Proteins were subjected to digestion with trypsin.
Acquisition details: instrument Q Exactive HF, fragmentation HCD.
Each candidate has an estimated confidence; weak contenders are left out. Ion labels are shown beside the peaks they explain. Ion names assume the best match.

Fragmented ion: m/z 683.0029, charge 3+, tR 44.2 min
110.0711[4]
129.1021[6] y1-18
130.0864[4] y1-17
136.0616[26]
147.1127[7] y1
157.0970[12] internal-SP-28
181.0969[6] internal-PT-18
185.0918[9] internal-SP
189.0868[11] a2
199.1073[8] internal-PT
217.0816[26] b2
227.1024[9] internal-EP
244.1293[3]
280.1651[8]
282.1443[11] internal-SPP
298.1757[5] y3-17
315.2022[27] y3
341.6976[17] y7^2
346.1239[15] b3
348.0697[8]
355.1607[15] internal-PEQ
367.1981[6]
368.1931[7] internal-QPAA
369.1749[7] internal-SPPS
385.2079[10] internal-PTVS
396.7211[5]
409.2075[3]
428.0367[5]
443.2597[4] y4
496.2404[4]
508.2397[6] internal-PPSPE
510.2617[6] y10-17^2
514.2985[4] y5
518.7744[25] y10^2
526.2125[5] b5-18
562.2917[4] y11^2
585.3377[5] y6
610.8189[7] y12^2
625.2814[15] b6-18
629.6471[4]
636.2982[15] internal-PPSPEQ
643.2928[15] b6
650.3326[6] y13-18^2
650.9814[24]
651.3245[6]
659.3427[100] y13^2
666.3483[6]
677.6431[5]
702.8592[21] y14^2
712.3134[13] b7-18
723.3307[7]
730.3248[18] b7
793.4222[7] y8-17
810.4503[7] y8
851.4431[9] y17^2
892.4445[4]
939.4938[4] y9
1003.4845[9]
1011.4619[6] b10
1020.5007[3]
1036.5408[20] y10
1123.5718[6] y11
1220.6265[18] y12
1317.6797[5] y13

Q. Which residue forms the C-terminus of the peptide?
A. Lysine, written K.

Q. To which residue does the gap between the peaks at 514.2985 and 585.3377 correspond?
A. A residue mass of 71.0371, that of alanine (A), matches the observed gap of 71.0392.

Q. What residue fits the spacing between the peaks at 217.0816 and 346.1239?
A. gap=129.0423; residue=glutamate (E); residue mass=129.0426

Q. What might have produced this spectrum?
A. SEEPTVSPPSPEQPAAQPAK, probability 99%

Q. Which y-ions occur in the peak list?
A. y1, y3, y4, y5, y6, y7, y8, y9, y10, y11, y12, y13, y14 and y17.

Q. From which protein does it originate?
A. GDP-polyphosphate phosphotransferase (ppk2, Q9I6Z1), residues 2 to 21.

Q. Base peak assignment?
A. The peak at m/z 659.3427 is y13^2: the last 13 residues (PPSPEQPAAQPAK), charge 2+.